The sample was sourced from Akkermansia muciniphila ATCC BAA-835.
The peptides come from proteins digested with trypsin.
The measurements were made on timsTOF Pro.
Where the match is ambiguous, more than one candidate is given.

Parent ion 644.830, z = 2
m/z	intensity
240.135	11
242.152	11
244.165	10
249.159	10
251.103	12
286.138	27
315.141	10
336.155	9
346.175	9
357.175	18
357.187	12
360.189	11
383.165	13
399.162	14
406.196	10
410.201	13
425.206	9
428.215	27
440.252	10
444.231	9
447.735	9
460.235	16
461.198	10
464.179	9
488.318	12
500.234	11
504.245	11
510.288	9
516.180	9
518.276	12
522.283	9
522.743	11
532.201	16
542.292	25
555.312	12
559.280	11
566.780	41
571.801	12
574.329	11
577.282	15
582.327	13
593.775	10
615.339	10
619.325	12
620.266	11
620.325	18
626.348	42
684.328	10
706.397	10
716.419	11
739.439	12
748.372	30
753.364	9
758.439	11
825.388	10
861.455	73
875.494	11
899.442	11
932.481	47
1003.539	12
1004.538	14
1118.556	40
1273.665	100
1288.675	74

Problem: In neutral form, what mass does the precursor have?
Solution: 1287.645 Da, which is the difference m/z − 1.00728 multiplied by 2.

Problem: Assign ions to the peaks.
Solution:
518.28	y4
619.33	y5 +T
748.37	y6 +E
861.46	y7 +L
932.48	y8 +A
1003.54	y9 +A
1118.56	y10 +D
286.14	b3 +AVD
357.18	b4 +A
428.22	b5 +A
410.20	b5-18
753.36	b8-18
1004.54	y9 13C

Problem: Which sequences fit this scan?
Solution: AVDAALETLEEK (prob. 90%)

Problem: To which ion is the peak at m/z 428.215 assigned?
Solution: m/z 428.215 is assigned as b5, that is, the first 5 residues (AVDAA), charge 1+.

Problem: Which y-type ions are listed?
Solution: y4, y5, y6, y7, y8, y9 and y10.